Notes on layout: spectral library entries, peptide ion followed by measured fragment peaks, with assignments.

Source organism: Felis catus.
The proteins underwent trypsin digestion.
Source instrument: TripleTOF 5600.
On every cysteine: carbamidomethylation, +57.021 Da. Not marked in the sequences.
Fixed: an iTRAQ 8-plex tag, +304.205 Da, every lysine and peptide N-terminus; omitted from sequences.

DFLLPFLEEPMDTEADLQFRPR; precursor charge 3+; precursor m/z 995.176
[175.120:13] (y1) | [201.182:14] | [217.134:20] (internal PF-CO) | [233.165:11] | [243.132:8] (internal LE) | [245.127:30] (internal PF) | [272.172:21] (y2) | [358.213:20] (internal LPF)
[420.239:100] (b1) | [487.243:13] | [487.267:9] | [539.313:19] (a2) | [567.299:69] (b2) | [616.811:10] (y10++) | [652.368:9] | [652.395:21] (a3)
[660.393:8] | [680.351:11] | [680.384:91] (b3) | [680.408:28] | [686.367:10] (y5-NH3) | [788.371:13] (y13++) | [793.465:89] (b4) | [793.498:33]
[793.524:8] | [794.492:8] | [816.457:16] | [816.482:23] (y6) | [816.493:17] | [985.537:9] (y8-NH3) | [1002.546:11] (y8) | [1037.626:13]
[1095.997:10] | [1096.555:13] | [1215.612:9] (y10-NH3) | [1232.649:24] (y10) | [1232.660:13] | [1575.788:15] (y13) | [1704.802:9] (y14) | [2680.343:13]
Posterior probability: 0.99

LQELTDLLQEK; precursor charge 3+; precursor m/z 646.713
[110.074:17] | [129.105:17] | [136.081:20] | [143.103:14] | [143.115:16] | [145.103:19] | [159.096:21] | [201.126:18]
[201.186:64] | [203.186:23] | [205.192:21] | [215.145:13] | [217.083:14] | [219.198:42] | [223.202:17] | [241.088:14]
[258.108:13] | [305.215:31] | [418.277:17] | [418.297:80] (b1) | [451.311:65] | [451.324:19] (y1) | [533.317:13] | [546.349:41] (b2)
[546.366:25] | [562.333:22] | [580.357:40] (y2) | [675.364:25] | [675.396:95] (b3) | [691.376:26] | [691.401:28] (y3-NH3) | [708.416:35] (y3)
[788.480:15] (b4) | [788.508:15] | [789.462:16] | [986.536:18] (b6-H2O) | [1004.534:100] | [1004.574:41] (b6) | [1004.600:19] | [1117.611:17]
Posterior probability: 0.99

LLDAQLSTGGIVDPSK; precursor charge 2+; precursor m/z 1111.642
[143.106:5] | [145.111:5] | [201.183:12] | [203.182:5] | [204.089:5] | [205.192:5] | [219.196:11] | [221.193:5]
[223.202:5] | [305.208:9] | [418.296:21] (b1) | [451.308:4] | [451.321:10] (y1) | [468.267:9] | [508.342:6] | [531.371:6]
[531.390:6] (b2) | [582.316:15] | [635.361:7] | [635.400:100] (y3) | [635.440:6] | [636.425:11] | [646.394:16] | [646.414:14] (b3)
[717.429:7] | [750.437:6] (y4) | [845.502:17] (b5) | [941.480:7] | [958.556:6] | [958.586:10] (b6) | [1045.612:5] (b7) | [1054.592:10]
[1170.528:8] | [1170.558:9] | [1170.582:9] | [1264.679:7] | [1472.824:5] | [2222.208:51] | [2222.290:88] (precursor) | [2222.367:17]
Posterior probability: 0.99